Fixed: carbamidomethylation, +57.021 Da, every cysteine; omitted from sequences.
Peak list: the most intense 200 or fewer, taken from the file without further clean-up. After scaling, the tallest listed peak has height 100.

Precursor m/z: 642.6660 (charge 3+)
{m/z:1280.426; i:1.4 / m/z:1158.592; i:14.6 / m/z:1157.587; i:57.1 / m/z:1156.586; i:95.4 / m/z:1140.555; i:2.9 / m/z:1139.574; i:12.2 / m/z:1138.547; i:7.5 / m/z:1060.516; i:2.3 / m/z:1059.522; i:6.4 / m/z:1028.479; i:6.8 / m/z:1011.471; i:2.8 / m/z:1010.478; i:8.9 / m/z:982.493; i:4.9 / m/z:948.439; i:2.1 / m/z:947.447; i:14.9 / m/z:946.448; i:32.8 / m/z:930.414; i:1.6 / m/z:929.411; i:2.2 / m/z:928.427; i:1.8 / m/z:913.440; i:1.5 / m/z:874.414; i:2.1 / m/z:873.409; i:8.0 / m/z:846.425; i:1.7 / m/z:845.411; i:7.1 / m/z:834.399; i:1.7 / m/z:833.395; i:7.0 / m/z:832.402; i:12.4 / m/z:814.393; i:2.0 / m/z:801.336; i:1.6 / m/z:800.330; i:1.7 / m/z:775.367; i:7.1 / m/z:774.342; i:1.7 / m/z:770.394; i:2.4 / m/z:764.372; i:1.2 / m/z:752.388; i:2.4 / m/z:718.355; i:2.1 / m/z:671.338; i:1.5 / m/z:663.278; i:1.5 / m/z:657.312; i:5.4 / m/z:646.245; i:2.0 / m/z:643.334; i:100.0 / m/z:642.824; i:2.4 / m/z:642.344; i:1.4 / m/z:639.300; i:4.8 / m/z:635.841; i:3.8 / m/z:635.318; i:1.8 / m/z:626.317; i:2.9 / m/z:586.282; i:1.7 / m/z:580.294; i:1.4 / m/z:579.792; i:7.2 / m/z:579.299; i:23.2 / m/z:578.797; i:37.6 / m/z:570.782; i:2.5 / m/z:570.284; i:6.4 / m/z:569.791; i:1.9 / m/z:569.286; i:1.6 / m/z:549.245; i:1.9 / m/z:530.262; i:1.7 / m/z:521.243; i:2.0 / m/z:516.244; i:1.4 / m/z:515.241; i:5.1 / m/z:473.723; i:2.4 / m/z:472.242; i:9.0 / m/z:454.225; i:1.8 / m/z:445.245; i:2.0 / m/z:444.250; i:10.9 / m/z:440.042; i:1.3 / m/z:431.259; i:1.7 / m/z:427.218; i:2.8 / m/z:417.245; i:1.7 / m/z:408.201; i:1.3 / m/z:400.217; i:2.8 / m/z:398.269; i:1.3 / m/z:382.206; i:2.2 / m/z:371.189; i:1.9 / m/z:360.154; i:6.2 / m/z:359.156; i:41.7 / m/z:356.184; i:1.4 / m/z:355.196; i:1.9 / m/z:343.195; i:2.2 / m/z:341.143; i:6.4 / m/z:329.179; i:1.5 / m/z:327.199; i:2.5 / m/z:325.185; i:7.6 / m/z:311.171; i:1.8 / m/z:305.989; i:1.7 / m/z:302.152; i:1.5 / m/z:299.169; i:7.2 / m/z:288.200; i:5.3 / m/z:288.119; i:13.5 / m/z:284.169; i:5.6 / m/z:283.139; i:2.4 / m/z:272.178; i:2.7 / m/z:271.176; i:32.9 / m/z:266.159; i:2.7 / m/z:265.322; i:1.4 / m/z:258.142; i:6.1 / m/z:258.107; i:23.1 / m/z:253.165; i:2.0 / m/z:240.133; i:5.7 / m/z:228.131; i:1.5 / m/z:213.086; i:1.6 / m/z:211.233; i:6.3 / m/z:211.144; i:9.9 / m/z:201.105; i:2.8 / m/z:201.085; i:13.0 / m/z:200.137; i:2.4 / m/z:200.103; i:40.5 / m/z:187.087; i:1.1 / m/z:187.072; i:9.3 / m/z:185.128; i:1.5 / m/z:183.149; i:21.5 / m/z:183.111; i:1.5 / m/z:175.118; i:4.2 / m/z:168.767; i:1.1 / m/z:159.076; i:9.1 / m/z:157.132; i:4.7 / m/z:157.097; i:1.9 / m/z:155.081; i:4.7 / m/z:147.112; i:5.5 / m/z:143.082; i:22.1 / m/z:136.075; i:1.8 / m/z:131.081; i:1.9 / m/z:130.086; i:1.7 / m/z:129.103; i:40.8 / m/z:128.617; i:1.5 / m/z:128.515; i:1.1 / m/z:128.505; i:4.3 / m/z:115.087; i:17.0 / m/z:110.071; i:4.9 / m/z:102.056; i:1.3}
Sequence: AAGVTGEAIPINGGTN[Ammonia-loss]HVHK (confidence 0.70)
Peak labels:
- y1, 147.112
- y2, 284.169
- y6, 718.355
- y7, 775.367
- y8, 832.402
- y9, 946.448
- y9^2+, 473.723
- y10, 1059.522
- y10^2+, 530.262
- y11, 1156.586
- y11^2+, 578.797
- b2, 143.082
- b3, 200.103
- b4, 299.169
- b5, 400.217
- b7, 586.282
- b8, 657.312
- b9, 770.394
- y1-H2O, 129.103
- y1-NH3, 130.086
- y2-H2O, 266.159
- y8-H2O, 814.393
- y9-H2O, 928.427
- y9-NH3, 929.411
- y11-H2O, 1138.547
- y11-NH3, 1139.574
- y11-H2O^2+, 569.791
- y11-NH3^2+, 570.284
- b5-H2O, 382.206
- b8-H2O, 639.300
- b9-H2O, 752.388
- a2, 115.087
- a4, 271.176
- int TG-CO, 131.081
- int GV, 157.097
- int AI-CO, 157.132
- int TG, 159.076
- int IP-CO, 183.149
- int AI, 185.128
- int GE, 187.072
- int IN-CO, 200.137
- int EA, 201.085
- int IP, 211.144
- int IN, 228.131
- int GVT-H2O, 240.133
- int GEA, 258.107
- int GVT, 258.142
- int TGE, 288.119
- int PIN, 325.185
- int AGVT, 329.179
- int TGEA, 359.156
- int GEAI, 371.189
- immonium E, 102.056
- immonium H, 110.071
- b3 M+1, 201.105
- a4 M+1, 272.178
- y11-NH3^2+ M+1, 570.782
- y11^2+ M+1, 579.299
- y9-NH3 M+1, 930.414
- y9 M+1, 947.447
- y11 M+1, 1157.587
- y11 M+2, 1158.592

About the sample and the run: The biological source of the sample is Clostridioides difficile 630. Recorded for this sample: strain: 630; material: spores; extract: total spore proteins, urea 8 M. Peptides were produced with trypsin as the protease. The instrument was Q Exactive HF, and the fragmentation method was HCD.